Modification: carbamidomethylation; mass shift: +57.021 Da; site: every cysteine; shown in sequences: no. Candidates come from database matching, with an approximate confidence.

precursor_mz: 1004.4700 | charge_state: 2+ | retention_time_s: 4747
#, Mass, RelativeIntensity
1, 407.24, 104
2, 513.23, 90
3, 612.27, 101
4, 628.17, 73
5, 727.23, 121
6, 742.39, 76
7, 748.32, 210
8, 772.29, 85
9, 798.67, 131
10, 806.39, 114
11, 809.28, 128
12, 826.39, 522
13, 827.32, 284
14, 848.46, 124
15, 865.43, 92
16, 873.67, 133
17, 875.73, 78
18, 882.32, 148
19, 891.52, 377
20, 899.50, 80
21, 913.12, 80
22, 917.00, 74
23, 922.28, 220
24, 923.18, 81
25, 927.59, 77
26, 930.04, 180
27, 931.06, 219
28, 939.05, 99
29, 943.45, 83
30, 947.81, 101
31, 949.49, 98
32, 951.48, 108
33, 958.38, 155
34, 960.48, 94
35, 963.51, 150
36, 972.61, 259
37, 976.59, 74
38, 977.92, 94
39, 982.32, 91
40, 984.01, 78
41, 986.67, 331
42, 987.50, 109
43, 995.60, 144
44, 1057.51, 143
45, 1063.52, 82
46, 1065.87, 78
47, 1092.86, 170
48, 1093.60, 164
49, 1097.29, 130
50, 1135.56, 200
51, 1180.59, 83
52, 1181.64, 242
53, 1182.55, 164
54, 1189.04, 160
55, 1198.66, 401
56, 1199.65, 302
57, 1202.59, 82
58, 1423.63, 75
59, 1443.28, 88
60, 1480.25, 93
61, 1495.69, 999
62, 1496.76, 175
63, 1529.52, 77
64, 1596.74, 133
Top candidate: LLGQTPPEDNHPDLSDM(+15.99)L 99%
Modified residues: oxidation on M17
Elemental formula: C85H134N22O32S
Precursor error: -0.0 ppm
Explained intensity: 28%
Bonds covered: 6 of 17
From protein: N-acetyllactosaminide beta-1,3-N-acetylglucosaminyltransferase 2 (B3GNT2, Q9NY97)
Position in protein: 181-198
Observed mass: 2006.925 Da
Identified fragments: y7 at 806.39 | y8 +H at 943.45 | y9 +N at 1057.51 | y13 at 1495.69 | y13^2+ at 748.32 | y16^2+ +GQT at 891.52 | b5 at 513.23 | b9 at 951.48 | b11 +NH at 1202.59 | b16^2+ at 865.43 | b17^2+ or y17-H2O^2+ at 939.05 | y14 or b15-H2O at 1596.74 | precursor-H2O^2+ at 995.60 | y13 isotope at 1496.76

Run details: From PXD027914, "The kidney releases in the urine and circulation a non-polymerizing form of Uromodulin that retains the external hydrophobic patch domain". Species of origin: Homo sapiens. Conditions of this sample: method: Orbitrap Fusion Lumos, chymotrypsin digest, CID. The peptides result from digestion with chymotrypsin. Frag. method: CID. Low-resolution MS/MS; allow 0.5 m/z on fragment masses.